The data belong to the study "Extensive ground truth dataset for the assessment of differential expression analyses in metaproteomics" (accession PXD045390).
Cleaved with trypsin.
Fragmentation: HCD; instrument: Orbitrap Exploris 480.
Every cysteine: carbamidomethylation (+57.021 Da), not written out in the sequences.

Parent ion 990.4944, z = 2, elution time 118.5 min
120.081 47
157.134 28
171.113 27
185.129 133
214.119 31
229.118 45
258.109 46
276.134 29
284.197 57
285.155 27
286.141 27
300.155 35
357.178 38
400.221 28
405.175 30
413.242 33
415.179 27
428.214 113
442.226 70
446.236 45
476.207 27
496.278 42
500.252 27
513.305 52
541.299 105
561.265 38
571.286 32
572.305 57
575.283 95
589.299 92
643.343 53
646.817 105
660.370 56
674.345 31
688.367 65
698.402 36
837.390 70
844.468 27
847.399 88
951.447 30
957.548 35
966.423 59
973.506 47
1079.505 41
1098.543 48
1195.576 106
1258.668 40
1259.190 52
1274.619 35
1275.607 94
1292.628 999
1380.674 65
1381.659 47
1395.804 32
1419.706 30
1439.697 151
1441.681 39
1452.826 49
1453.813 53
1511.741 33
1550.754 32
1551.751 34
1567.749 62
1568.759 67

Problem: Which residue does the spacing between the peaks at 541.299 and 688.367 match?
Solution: Observed difference: 147.068. Matching residue: phenylalanine (F). Residue mass: 147.068.

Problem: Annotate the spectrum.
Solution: 446.236: y4; 561.265: y5 +D; 674.345: y6 +L; 951.447: y8 +NY; 1195.576: y10 +PF; 1292.628: y11 +P; 646.817: y11^2; 1439.697: y12 +F; 1567.749: y14 +GA; 185.129: b2 +IA; 284.197: b3 +V; 413.242: b4 +E; 541.299: b6 +GA; 688.367: b7 +F; 1274.619: y11-H2O; 1275.607: y11-NH3; 157.134: a2; 513.305: a6; 660.370: a7; 171.113: internal AV; 229.118: internal VE; 258.109: internal EGA; 276.134: internal GAF; 286.141: internal VEG; 300.155: internal AVE; 357.178: internal AVEG; 405.175: internal EGAF; 120.081: imm. F; 1568.759: y14+i

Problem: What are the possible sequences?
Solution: IAVEGAFPPFNYLDANNK (prob. 0.99)

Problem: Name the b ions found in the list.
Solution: b2, b3, b4, b6 and b7.

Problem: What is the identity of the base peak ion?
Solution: That peak, m/z 1292.628, is y11: the last 11 residues (PPFNYLDANNK), charge 1+.